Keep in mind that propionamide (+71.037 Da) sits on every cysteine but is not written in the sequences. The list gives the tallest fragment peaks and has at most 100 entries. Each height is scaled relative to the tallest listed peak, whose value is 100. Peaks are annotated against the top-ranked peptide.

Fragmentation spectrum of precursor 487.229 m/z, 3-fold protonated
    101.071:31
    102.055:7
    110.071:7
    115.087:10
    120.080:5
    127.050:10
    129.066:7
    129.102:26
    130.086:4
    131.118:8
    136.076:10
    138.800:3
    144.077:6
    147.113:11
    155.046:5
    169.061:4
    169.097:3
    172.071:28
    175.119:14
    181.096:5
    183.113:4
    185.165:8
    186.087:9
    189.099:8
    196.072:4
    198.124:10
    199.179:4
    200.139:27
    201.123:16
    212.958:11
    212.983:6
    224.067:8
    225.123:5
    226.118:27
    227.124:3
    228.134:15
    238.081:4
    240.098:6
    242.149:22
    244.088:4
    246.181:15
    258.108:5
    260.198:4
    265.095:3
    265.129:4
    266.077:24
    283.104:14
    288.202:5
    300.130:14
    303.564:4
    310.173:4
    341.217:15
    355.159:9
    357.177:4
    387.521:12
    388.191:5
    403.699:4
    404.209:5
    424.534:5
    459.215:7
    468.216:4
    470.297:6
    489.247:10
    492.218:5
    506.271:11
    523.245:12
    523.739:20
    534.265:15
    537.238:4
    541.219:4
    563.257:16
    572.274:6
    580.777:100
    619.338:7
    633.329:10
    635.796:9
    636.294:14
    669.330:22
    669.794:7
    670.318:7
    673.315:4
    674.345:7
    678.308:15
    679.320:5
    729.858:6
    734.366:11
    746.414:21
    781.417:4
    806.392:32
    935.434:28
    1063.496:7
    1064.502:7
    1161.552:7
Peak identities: y(1)+ (175.119), y(2)+ (288.202), y(3)+ (506.271), y(4)+ (669.330), y(5)+ (806.392), y(5)++ (403.699), y(6)+ (935.434), y(6)++ (468.216), y(7)+ (1063.496), y(8)++ (580.777), y(8)+++ (387.521), y(10)++ (673.315), b(2)+ (172.071), b(3)+ (300.130), y(3)-NH3+ (489.247), y(6)-H2O++ (459.215), y(7)-H2O++ (523.245), y(7)-NH3++ (523.739), y(9)-H2O++ (635.796), y(9)-NH3++ (636.294), b(2)-NH3+ (155.046), b(3)-NH3+ (283.104), a(2)+ (144.077), internal PQE (355.159), internal PQEH (492.218), Q immonium (101.071), E immonium (102.055), H immonium (110.071), Y immonium (136.076), y(7)+ 13C (1064.502)
Ranking:
- NGQPQEHYW(diox)LR (90%)
Chemical formula: C64H90N20O20; Matched intensity: 45%; Backbone bonds with an ion: 10 of 10; Protein match: Aminopeptidase N (ANPEP, P79098); Taxon: Bos taurus; Residues the ladder does not order: none

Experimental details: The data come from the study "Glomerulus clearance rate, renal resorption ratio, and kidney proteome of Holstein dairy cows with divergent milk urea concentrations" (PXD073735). Organism of origin: Bos taurus. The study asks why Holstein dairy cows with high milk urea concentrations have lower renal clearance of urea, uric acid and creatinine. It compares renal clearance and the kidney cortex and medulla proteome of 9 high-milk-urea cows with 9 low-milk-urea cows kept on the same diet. Experimental condition: strain: German Holstein; material: kidney cortex and medulla; medium: total mixed ration, 15% crude protein. The proteins underwent trypsin digestion. Acquired on Q Exactive HF.